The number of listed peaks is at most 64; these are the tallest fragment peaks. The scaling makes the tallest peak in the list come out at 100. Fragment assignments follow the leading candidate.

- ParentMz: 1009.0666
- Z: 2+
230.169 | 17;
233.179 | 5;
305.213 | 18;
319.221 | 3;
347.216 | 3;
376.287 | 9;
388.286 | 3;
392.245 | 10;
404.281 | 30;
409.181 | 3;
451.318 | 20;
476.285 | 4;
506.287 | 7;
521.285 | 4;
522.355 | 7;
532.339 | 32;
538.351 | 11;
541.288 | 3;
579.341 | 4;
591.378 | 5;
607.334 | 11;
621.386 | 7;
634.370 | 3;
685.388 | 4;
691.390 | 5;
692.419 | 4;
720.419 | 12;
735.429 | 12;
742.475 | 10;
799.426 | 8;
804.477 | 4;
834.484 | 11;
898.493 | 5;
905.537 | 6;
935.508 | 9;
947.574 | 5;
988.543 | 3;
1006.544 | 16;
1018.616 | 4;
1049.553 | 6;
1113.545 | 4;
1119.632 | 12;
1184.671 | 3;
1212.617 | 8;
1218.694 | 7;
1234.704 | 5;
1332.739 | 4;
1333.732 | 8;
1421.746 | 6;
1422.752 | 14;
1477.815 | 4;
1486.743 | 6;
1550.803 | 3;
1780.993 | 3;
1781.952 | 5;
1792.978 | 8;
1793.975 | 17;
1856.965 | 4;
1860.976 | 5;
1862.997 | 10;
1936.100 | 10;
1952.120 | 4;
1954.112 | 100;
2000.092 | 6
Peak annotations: 451.318 [y_1], 538.351 [y_2], 685.388 [y_3], 799.426 [y_4], 898.493 [y_5], 392.245 [b_1], 506.287 [b_2], 607.334 [b_3], 720.419 [b_4], 935.508 [b_6], 1006.544 [b_7], 1119.632 [b_8], 1218.694 [b_9], 1332.739 [b_10], 621.386 [y_3-CH4SO], 735.429 [y_4-CH4SO], 947.574 [y_6-CH4SO], 1018.616 [y_7-CH4SO], 988.543 [b_7-H2O], 579.341 [a_3], 692.419 [a_4], 305.213 [whole tag]
Rank 1: [+304.2071]-SNTLNTAIVNM[+15.9949]SK[+304.2071], confident
PTMs: a TMTpro tag on the N-terminus, oxidation on M11 and a TMTpro tag on K13; Formula: C73[13C]14H151N19[15N]4O28S; Calculated mass: 2016.1171 Da; Error: +0.8 ppm; Share of listed intensity explained: 32%; Bonds covered: 11 of 12; Source protein: Catenin alpha-3 (Ctnna3, Q65CL1); Protein positions: 356-368; Organism: Mus musculus; Observed mass: 2016.119 Da; Order not fixed by the main ion series: N5-T6

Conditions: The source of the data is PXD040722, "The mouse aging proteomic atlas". The sample was obtained from Mus musculus. Sample details: strain: C57BL/6J; genotype: wild type; mixed in run: ages 6, 15, 24 and 30 months. The peptides result from digestion with trypsin. MS used: Orbitrap Fusion Lumos.